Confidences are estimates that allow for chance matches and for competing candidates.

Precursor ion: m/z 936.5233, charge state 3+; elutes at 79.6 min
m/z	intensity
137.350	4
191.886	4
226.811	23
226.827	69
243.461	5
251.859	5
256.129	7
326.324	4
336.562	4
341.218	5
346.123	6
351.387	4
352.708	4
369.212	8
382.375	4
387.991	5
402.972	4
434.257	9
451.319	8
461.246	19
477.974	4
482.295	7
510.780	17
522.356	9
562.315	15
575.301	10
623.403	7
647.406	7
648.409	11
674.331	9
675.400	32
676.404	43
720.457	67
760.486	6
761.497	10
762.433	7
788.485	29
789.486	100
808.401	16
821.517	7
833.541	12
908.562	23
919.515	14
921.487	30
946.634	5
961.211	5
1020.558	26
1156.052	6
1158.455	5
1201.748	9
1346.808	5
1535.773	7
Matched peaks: int APS 256.129, int ETD 346.123, int PSAI 369.212, y1 451.319, int PSAIL 482.295, y2 522.356, y3 623.403, y4 720.457, b5 808.401, y5 833.541, b6 921.487, y6 946.634, b7 1020.558, y9 1201.748, b12 1535.773
Candidate: (+304.21)-TSGEELVETDAVAPSAILPTAK(+304.21) (99%)
Mods: a TMTpro tag on the N-terminus and a TMTpro tag on K22; Theoretical neutral mass: 2806.5461 Da; Error: +0.7 ppm; Cleavages seen: 11 of 21; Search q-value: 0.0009; Protein's organism: Bdellovibrio bacteriovorus; Precursor neutral mass: 2806.548 Da; Order not shown by the fragments: T1-E5, E8-V12, P14-A16

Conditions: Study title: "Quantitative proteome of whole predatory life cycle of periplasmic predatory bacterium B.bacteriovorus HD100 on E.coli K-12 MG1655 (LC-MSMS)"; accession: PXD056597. The sample was obtained from Bdellovibrio bacteriovorus HD100. Digestion was done with trypsin. The instrument in this experiment was Orbitrap Fusion Lumos.